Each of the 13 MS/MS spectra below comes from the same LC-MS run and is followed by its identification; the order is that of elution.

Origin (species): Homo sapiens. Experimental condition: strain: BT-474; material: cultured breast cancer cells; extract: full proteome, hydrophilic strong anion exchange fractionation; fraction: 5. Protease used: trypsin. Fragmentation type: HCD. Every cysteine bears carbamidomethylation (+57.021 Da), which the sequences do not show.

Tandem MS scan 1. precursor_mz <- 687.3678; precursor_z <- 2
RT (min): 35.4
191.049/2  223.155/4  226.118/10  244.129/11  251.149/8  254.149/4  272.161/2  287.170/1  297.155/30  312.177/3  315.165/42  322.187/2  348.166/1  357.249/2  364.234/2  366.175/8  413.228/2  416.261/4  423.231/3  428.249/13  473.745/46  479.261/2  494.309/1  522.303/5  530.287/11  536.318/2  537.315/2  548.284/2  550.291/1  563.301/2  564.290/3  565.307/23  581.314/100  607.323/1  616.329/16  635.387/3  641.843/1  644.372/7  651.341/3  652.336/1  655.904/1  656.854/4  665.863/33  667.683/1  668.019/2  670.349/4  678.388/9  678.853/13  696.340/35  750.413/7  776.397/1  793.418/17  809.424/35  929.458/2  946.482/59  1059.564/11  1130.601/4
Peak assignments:
312.177,y2 +HR
413.228,y3 +T
581.314,y5 +PA
696.340,y6 +D
809.424,y7 +I
946.482,y8 +H
473.745,y8^2
1059.564,y9 +I
530.287,y9^2
1130.601,y10 +A
616.329,y11^2 +T
244.129,b2 +[+43.0058]-VT
315.165,b3 +A
428.249,b4 +I
565.307,b5 +H
678.388,b6 +I
793.418,b7 +D
563.301,y5-H2O
564.290,y5-NH3
929.458,y8-NH3
607.323,y11-H2O^2
226.118,b2-H2O
297.155,b3-H2O
287.170,a3
537.315,a5
678.853,precursor-NH3^2
223.155,int(IH-CO)
251.149,int(IH)
322.187,int(AIH)
364.234,int(IHI)
366.175,int(HID)
423.231,int(TAIH)
479.261,int(IHID)
Peptide: [+43.0058]-VTAIHIDPATHR, 99%
Molecular formula: C59H96N20O18; Calculated mass: 1372.7211 Da

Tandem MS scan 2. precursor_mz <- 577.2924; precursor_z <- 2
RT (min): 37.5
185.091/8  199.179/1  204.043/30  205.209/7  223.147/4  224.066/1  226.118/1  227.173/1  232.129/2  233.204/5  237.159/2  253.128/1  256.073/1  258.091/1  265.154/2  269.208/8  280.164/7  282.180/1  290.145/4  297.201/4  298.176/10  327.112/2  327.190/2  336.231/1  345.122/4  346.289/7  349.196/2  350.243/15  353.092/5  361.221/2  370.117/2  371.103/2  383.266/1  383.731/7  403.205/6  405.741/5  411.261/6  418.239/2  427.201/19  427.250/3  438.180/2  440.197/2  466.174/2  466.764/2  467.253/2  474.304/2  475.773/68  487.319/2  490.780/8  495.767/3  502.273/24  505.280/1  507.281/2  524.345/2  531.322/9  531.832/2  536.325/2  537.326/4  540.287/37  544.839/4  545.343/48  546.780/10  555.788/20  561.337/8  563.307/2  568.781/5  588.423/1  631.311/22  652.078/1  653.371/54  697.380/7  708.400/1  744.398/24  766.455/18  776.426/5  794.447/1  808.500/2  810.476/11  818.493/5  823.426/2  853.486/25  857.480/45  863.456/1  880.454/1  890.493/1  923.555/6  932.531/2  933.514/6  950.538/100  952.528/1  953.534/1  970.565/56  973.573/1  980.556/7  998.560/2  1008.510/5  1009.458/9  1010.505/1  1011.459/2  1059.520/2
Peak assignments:
290.145,y2 +DR
427.201,y3 +H
540.287,y4 +L
653.371,y5 +I
327.190,y5^2
766.455,y6 +I
383.731,y6^2
853.486,y7 +S
427.250,y7^2
950.538,y8 +P
475.773,y8^2
204.043,b1 +[+43.0058]-C
418.239,y7-H2O^2
932.531,y8-H2O
933.514,y8-NH3
466.764,y8-H2O^2
370.117,b3-H2O
568.781,precursor-NH3^2
185.091,int(PS)
199.179,int(II-CO)
227.173,int(II)
280.164,int(PSI-H2O)
298.176,int(PSI)
411.261,int(PSII)
524.345,int(PSIIL)
Peptide: [+43.0058]-CPSIILHDR, 99%
Molecular formula: C48H80N16O15S; Calculated mass: 1152.5710 Da

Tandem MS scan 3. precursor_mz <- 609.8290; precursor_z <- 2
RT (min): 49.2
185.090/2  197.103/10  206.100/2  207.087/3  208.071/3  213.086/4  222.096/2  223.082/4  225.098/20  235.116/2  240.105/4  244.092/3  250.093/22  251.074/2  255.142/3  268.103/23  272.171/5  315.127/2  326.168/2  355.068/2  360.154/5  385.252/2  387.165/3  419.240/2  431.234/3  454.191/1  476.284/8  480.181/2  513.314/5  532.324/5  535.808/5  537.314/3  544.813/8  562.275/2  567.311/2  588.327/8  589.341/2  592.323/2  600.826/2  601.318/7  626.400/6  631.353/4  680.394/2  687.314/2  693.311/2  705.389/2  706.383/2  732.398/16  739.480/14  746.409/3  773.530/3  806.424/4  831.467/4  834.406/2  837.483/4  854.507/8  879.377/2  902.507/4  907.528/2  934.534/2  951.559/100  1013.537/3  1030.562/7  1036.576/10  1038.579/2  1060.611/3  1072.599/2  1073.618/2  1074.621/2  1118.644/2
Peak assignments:
272.171,y2 +PR
385.252,y3 +L
513.314,y4 +Q
626.400,y5 +L
739.480,y6 +L
854.507,y7 +D
951.559,y8 +P
476.284,y8^2
544.813,y9^2 +H
268.103,b2 +[+43.0058]-SH
480.181,b4 +PD
834.406,b7 +LLQ
255.142,y2-NH3
837.483,y7-NH3
419.240,y7-NH3^2
934.534,y8-NH3
535.808,y9-H2O^2
250.093,b2-H2O
240.105,a2
600.826,precursor-H2O^2
601.318,precursor-NH3^2
185.090,int(PD-CO)
213.086,int(PD)
235.116,int(HP)
326.168,int(PDL)
567.311,int(PDLLQ)
680.394,int(PDLLQL)
Peptide: [+43.0058]-SHPDLLQLPR, 99%
Molecular formula: C53H87N17O16; Calculated mass: 1217.6517 Da

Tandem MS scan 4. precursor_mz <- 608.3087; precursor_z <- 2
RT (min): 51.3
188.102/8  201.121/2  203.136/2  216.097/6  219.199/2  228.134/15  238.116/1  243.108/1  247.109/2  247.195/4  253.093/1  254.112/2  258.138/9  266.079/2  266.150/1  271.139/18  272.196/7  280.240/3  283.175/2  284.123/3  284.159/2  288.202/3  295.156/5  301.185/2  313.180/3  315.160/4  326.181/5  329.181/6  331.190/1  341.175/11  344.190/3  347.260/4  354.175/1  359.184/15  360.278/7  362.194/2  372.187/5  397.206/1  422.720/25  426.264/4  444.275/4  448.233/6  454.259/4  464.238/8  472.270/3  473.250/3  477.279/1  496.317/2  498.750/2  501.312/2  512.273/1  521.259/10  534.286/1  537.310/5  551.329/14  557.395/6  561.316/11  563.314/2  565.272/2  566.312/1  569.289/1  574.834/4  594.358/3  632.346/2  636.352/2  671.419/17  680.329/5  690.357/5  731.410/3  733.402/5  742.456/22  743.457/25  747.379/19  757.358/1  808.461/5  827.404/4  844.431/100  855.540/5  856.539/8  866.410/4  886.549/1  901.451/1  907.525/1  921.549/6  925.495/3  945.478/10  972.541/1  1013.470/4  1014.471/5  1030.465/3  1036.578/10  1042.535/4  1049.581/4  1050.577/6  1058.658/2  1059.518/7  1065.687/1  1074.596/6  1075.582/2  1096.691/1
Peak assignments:
288.202,y2 +IR
448.233,y3 +C
561.316,y4 +L
690.357,y5 +E
747.379,y6 +G
844.431,y7 +P
422.720,y7^2
945.478,y8 +T
1059.518,y9 +N
271.139,b2 +[+43.0058]-LN
372.187,b3 +T
827.404,y7-NH3
464.238,y8-H2O^2
521.259,y9-H2O^2
254.112,b2-NH3
354.175,b3-H2O
344.190,a3
284.123,int(PGE)
397.206,int(PGEL)
Peptide: [+43.0058]-LNTPGELCIR, 99%
Molecular formula: C50H86N16O17S; Calculated mass: 1214.6078 Da

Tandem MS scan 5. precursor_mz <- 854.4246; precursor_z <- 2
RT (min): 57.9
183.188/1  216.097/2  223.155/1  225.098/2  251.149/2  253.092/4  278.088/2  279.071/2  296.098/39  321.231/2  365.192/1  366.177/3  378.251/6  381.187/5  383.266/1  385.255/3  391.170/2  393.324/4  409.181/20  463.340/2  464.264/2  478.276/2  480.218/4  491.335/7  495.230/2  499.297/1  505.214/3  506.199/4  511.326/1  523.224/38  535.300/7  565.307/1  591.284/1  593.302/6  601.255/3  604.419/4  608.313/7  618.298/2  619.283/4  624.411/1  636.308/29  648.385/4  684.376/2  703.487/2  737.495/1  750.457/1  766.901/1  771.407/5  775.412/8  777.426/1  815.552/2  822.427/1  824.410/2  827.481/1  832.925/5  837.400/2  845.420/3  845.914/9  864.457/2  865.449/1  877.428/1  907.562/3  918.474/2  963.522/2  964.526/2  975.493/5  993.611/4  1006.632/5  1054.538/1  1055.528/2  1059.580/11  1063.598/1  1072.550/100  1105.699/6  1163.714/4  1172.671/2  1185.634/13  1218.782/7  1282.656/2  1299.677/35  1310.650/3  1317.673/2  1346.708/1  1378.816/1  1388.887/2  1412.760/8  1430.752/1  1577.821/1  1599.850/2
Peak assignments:
385.255,y3 +PLR
499.297,y4 +N
684.376,y6 +GQ
771.407,y7 +S
918.474,y8 +F
975.493,y9 +G
1072.550,y10 +P
1185.634,y11 +L
1299.677,y12 +N
1412.760,y13 +I
775.412,y14^2 +H
296.098,b2 +[+43.0058]-DH
409.181,b3 +I
523.224,b4 +N
636.308,b5 +L
1054.538,y10-H2O
1055.528,y10-NH3
1282.656,y12-NH3
766.901,y14-NH3^2
278.088,b2-H2O
391.170,b3-H2O
505.214,b4-H2O
506.199,b4-NH3
618.298,b5-H2O
619.283,b5-NH3
381.187,a3
495.230,a4
608.313,a5
845.420,precursor-H2O^2
845.914,precursor-NH3^2
223.155,int(HI-CO)
251.149,int(HI)
365.192,int(HIN)
478.276,int(HINL)
Peptide: [+43.0058]-DHINLPGFSGQNPLR, 90%
Molecular formula: C74H114N24O23; Calculated mass: 1706.8489 Da

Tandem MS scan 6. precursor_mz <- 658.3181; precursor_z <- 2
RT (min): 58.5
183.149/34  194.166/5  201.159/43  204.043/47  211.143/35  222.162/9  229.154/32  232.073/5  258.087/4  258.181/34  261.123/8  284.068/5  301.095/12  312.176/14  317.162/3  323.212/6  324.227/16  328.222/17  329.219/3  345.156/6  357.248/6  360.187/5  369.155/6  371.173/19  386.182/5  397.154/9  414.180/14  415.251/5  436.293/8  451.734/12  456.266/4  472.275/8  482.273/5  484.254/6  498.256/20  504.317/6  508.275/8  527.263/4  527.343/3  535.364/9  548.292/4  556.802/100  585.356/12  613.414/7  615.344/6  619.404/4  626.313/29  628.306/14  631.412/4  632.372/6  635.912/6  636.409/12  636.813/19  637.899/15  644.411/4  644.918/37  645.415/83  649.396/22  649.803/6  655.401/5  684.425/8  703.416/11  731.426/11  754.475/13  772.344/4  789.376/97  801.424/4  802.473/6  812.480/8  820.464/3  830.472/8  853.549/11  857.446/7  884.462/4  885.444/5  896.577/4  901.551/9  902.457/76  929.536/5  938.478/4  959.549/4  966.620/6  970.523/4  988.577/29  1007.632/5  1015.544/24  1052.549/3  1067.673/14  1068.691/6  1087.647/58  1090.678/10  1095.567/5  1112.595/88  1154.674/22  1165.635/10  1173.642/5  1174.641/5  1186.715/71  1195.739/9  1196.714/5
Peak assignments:
312.176,y2 +HR
498.256,y3 +W
626.313,y4 +Q
789.376,y5 +Y
902.457,y6 +L
451.734,y6^2
1015.544,y7 +L
508.275,y7^2
1112.595,y8 +P
556.802,y8^2
204.043,b1 +[+43.0058]-C
301.095,b2 +P
414.180,b3 +L
527.263,b4 +L
772.344,y5-NH3
1095.567,y8-NH3
548.292,y8-NH3^2
386.182,a3
649.803,precursor-NH3^2
324.227,int(PLL)
615.344,int(PLLYQ)
801.424,int(PLLYQW)
Peptide: [+43.0058]-CPLLYQWHR, 99%
Molecular formula: C60H86N18O14S; Calculated mass: 1314.6292 Da

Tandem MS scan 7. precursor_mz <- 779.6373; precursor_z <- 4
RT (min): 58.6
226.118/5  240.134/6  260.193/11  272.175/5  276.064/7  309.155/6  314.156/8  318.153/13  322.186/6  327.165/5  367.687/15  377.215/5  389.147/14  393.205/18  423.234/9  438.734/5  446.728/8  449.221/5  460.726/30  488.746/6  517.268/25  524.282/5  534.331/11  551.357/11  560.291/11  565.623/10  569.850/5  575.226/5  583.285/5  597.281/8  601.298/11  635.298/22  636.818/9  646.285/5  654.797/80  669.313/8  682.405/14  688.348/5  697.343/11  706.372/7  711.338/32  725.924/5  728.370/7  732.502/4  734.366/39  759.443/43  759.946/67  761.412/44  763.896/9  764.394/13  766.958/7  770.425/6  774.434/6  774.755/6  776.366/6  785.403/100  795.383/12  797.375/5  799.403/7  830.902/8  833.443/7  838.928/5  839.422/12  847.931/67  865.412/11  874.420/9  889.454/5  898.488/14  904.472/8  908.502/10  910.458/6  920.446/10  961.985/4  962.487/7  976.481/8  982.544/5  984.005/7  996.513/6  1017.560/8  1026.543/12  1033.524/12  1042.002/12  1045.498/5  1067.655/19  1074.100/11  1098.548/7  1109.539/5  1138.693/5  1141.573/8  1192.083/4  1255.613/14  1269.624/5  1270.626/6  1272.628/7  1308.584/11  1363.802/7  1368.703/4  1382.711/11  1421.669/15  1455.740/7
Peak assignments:
322.186,y2 +FR
423.234,y3 +T
560.291,y4 +H
688.348,y5 +Q
785.403,y6 +P
393.205,y6^2
898.488,y7 +L
1026.543,y8 +Q
1141.573,y9 +D
1255.613,y10 +N
1368.703,y11 +L
1455.740,y12 +S
728.370,y12^2
799.403,y14^2 +AA
847.931,y15^2 +P
565.623,y15^3
904.472,y16^2 +L
961.985,y17^2 +D
1042.002,y18^2 +C
1098.548,y19^2 +L
314.156,b2 +[+43.0058]-NR
635.298,b5 +PSH
318.153,b5^2
734.366,b6 +V
367.687,b6^2
920.446,b7 +W
460.726,b7^2
1033.524,b8 +L
517.268,b8^2
597.281,b9^2 +C
1308.584,b10 +D
654.797,b10^2
1421.669,b11 +L
711.338,b11^2
795.383,b13^2 +PA
830.902,b14^2 +A
874.420,b15^2 +S
583.285,b15^3
1045.498,b18^2 +LND
838.928,y15-H2O^2
839.422,y15-NH3^2
646.285,b10-NH3^2
865.412,b15-H2O^2
1269.624,b22-H2O^2
706.372,a6
226.118,int(PQ)
240.134,int(PAA)
276.064,int(CD)
327.165,int(PAAS)
389.147,int(LCD)
575.226,int(WLCD)
962.487,y17^2+i
Peptide: [+43.0058]-NRPSHVWLCDLPAASLNDQLPQHTFR, 99%
Molecular formula: C136H207N43O40S; Calculated mass: 3114.5206 Da

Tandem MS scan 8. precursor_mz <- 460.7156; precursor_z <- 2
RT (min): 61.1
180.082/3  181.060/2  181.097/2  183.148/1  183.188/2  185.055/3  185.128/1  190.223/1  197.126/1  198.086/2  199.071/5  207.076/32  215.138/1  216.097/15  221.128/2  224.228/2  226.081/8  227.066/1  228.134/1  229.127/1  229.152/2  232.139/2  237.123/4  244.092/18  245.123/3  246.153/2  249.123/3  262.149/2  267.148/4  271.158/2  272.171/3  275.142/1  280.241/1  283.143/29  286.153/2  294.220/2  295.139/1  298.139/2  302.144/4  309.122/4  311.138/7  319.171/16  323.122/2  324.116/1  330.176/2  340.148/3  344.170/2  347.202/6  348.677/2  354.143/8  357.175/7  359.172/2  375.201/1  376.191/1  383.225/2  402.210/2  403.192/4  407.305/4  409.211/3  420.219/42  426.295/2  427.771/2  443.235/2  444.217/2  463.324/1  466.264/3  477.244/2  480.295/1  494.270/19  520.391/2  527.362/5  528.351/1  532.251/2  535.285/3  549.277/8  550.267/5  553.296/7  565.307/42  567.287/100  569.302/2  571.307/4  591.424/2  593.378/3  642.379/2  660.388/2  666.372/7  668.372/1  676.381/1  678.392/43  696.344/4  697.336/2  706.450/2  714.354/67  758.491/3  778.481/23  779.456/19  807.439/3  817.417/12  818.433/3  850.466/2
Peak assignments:
262.149,y2 +SR
319.171,y3 +G
420.219,y4 +T
567.287,y5 +F
714.354,y6 +F
207.076,b1 +[+43.0058]-Y
354.143,b2 +F
245.123,y2-NH3
302.144,y3-NH3
402.210,y4-H2O
403.192,y4-NH3
549.277,y5-H2O
275.142,y5-H2O^2
696.344,y6-H2O
348.677,y6-H2O^2
221.128,int(FT-CO)
249.123,int(FT)
Peptide: [+43.0058]-YFFTGSR, 99%
Molecular formula: C43H57N11O12; Calculated mass: 919.4188 Da

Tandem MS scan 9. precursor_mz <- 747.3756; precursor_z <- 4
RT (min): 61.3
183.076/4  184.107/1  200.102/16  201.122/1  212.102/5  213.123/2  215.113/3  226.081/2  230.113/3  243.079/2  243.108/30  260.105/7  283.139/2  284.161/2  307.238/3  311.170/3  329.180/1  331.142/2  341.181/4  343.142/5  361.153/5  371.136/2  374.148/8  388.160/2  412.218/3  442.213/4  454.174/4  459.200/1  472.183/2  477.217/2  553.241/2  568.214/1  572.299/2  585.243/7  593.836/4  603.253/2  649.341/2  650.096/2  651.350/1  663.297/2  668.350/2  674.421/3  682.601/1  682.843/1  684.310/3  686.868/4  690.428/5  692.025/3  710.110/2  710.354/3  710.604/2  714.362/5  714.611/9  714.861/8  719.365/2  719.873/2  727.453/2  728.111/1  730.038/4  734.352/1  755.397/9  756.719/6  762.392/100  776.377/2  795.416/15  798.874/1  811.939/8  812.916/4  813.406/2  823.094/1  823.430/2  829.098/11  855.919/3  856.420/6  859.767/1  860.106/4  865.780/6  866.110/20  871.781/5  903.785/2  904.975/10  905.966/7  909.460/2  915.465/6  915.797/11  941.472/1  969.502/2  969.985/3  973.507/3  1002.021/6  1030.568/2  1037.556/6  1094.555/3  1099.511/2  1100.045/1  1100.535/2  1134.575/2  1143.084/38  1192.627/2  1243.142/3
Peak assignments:
690.428,y6
1030.568,y9 +PQD
593.836,y10^2 +R
651.350,y11^2 +D
686.868,y12^2 +A
755.397,y13^2 +H
811.939,y14^2 +I
904.975,y15^2 +W
973.507,y16^2 +H
649.341,y16^3
1002.021,y17^2 +G
668.350,y17^3
692.025,y18^3 +A
1094.555,y19^2 +N
730.038,y19^3
1143.084,y20^2 +P
762.392,y20^3
1192.627,y21^2 +V
795.416,y21^3
1243.142,y22^2 +T
829.098,y22^3
871.781,y23^3 +Q
915.465,y24^3 +M
243.108,b2 +[+43.0058]-AQ
374.148,b3 +M
603.253,b5 +QT
1134.575,y20-NH3^2
226.081,b2-NH3
585.243,b5-H2O
684.310,b6-H2O
798.874,b14-H2O^2
215.113,a2
184.107,int(PN-CO)
201.122,int(TV)
212.102,int(PN)
230.113,int(QT)
260.105,int(QM)
283.139,int(PNA)
311.170,int(VPN)
329.180,int(QTV)
343.142,int(MQT-H2O)
361.153,int(MQT)
388.160,int(QMQ)
412.218,int(TVPN)
477.217,int(PNAGH)
663.297,int(PNAGHW)
915.797,y24^3+i
Peptide: [+43.0058]-AQMQTVPNAGHWIHADRPQDFIAAIR, 99%
Molecular formula: C131H200N42O37S; Calculated mass: 2985.4780 Da

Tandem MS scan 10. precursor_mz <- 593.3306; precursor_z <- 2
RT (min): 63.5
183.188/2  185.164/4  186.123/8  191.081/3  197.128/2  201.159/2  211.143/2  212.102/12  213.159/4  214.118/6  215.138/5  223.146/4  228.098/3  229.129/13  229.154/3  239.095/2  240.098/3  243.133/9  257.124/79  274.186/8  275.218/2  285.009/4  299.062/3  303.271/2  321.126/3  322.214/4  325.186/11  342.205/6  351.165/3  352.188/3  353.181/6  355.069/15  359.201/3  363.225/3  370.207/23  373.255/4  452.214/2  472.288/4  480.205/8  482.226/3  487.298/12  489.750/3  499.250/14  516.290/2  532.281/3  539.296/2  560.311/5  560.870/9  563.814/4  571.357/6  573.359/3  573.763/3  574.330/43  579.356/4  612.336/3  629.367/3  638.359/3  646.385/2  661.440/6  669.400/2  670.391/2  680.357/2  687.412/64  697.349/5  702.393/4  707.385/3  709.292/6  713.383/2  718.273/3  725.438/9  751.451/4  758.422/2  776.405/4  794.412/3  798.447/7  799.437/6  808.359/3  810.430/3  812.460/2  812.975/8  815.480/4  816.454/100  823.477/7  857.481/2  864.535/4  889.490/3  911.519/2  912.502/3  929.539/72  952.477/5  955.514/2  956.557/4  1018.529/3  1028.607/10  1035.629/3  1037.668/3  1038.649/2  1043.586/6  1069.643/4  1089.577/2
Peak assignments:
274.186,y2 +VR
373.255,y3 +V
487.298,y4 +N
574.330,y5 +S
687.412,y6 +L
816.454,y7 +E
929.539,y8 +L
1028.607,y9 +V
257.124,b2 +[+43.0058]-NV
370.207,b3 +L
499.250,b4 +E
612.336,b5 +L
669.400,y6-H2O
670.391,y6-NH3
798.447,y7-H2O
240.098,b2-NH3
353.181,b3-NH3
482.226,b4-NH3
229.129,a2
185.164,int(VL-CO)
186.123,int(NV-CO)
213.159,int(VL)
214.118,int(NV)
215.138,int(LE-CO)
243.133,int(LE)
Peptide: [+43.0058]-NVLELSNVVR, 99%
Molecular formula: C50H88N16O17; Calculated mass: 1184.6513 Da

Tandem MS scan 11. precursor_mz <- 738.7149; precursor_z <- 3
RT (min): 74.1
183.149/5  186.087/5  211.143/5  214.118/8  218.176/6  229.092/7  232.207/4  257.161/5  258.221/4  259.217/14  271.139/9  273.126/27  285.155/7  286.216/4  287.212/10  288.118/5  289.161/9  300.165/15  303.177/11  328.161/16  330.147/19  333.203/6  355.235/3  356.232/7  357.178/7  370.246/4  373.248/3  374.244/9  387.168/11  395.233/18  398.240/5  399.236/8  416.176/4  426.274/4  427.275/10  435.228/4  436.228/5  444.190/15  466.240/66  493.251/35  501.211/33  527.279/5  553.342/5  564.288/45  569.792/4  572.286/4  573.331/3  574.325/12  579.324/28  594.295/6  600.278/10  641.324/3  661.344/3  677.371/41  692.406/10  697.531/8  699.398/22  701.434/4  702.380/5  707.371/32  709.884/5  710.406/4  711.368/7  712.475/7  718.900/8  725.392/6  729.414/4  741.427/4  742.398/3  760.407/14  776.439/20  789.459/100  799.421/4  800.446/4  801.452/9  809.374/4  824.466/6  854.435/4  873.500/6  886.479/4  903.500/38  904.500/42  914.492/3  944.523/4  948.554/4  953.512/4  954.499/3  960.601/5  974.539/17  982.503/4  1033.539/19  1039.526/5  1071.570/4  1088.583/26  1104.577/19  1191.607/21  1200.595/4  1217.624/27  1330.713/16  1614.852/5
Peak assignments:
303.177,y2 +QR
466.240,y3 +Y
579.324,y4 +I
692.406,y5 +L
789.459,y6 +P
395.233,y6^2
903.500,y7 +N
974.539,y8 +A
1088.583,y9 +N
1217.624,y10 +E
1330.713,y11 +L
1614.852,y15
914.492,y18^2 +GGV
273.126,b2 +[+42.0106]-MV
330.147,b3 +G
387.168,b4 +G
444.190,b5 +G
501.211,b6 +G
600.278,b7 +V
886.479,y7-NH3
1200.595,y10-NH3
742.398,y13-NH3^2
799.421,y15-NH3^2
572.286,a7
183.149,int(PL-CO)
186.087,int(NA)
211.143,int(PL)
214.118,int(VGG)
229.092,int(GGGG)
271.139,int(VGGG)
285.155,int(GGGL)
357.178,int(LEN)
904.500,y7+i
Peptide: [+42.0106]-MVGGGGVGGGLLENANPLIYQR, 99%
Molecular formula: C96H156N28O30S; Calculated mass: 2213.1263 Da

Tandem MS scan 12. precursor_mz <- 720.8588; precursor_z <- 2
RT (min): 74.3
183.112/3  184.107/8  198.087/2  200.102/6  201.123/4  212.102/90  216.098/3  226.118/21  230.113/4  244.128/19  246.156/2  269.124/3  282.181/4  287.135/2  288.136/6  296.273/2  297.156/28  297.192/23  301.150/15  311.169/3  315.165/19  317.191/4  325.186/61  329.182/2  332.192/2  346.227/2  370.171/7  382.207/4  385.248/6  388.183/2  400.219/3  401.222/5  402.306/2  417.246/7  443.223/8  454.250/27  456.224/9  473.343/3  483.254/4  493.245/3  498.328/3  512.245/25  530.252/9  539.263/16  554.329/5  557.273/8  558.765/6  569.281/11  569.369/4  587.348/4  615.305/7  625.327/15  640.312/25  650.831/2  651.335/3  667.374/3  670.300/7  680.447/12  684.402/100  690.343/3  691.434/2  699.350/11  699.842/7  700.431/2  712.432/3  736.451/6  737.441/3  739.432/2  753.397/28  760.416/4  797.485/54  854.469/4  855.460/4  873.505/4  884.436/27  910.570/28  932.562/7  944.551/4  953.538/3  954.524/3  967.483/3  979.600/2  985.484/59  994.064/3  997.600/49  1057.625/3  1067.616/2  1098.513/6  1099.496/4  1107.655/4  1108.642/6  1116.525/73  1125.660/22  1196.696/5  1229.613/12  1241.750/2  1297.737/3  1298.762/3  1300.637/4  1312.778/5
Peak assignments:
246.156,y2 +AR
317.191,y3 +A
454.250,y4 +H
569.281,y5 +D
640.312,y6 +A
753.397,y7 +L
884.436,y8 +M
985.484,y9 +T
493.245,y9^2
1116.525,y10 +M
558.765,y10^2
1229.613,y11 +I
615.305,y11^2
1300.637,y12 +A
650.831,y12^2
212.102,b2 +[+43.0058]-PA
325.186,b3 +I
456.224,b4 +M
557.273,b5 +T
967.483,y9-H2O
1098.513,y10-H2O
1099.496,y10-NH3
539.263,b5-H2O
670.300,b6-H2O
184.107,a2
297.192,a3
651.335,y12^2+i
Peptide: [+43.0058]-PAIMTMLADHAAR, 99%
Molecular formula: C60H101N19O18S2; Calculated mass: 1439.7013 Da

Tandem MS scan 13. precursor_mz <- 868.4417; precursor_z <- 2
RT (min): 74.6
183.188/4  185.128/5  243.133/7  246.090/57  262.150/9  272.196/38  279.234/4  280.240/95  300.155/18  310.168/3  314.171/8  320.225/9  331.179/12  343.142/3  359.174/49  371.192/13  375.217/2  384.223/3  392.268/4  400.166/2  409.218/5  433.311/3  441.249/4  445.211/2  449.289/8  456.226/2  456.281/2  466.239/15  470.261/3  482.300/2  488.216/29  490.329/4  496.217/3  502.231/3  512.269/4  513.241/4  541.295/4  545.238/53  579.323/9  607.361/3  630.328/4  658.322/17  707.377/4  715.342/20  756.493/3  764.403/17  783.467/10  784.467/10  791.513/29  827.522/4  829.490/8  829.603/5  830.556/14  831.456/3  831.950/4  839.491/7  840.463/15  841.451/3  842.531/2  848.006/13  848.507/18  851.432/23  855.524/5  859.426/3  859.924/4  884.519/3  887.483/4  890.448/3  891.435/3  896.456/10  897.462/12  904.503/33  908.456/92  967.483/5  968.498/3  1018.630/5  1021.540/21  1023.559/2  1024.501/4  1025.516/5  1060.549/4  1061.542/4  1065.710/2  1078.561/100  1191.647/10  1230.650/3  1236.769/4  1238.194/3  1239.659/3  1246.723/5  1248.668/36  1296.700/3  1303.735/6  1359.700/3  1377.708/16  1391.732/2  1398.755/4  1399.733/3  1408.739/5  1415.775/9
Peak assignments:
262.150,y2 +SR
409.218,y3 +F
466.239,y4 +G
579.323,y5 +L
707.377,y6 +Q
764.403,y7 +G
851.432,y8 +S
908.456,y9 +G
1021.540,y10 +I
1078.561,y11 +G
1191.647,y12 +I
1248.668,y13 +G
1377.708,y14 +E
246.090,b2 +[+43.0058]-MA
359.174,b3 +L
488.216,b4 +E
545.238,b5 +G
658.322,b6 +I
715.342,b7 +G
890.448,y9-H2O
891.435,y9-NH3
1060.549,y11-H2O
1061.542,y11-NH3
1230.650,y13-H2O
1359.700,y14-H2O
331.179,a3
630.328,a6
859.924,precursor-NH3^2
185.128,int(AL)
243.133,int(LE)
300.155,int(LEG)
314.171,int(ALE)
371.192,int(ALEG)
Peptide: [+43.0058]-MALEGIGIGSGQLGFSR, 99%
Molecular formula: C74H122N22O24S; Calculated mass: 1734.8723 Da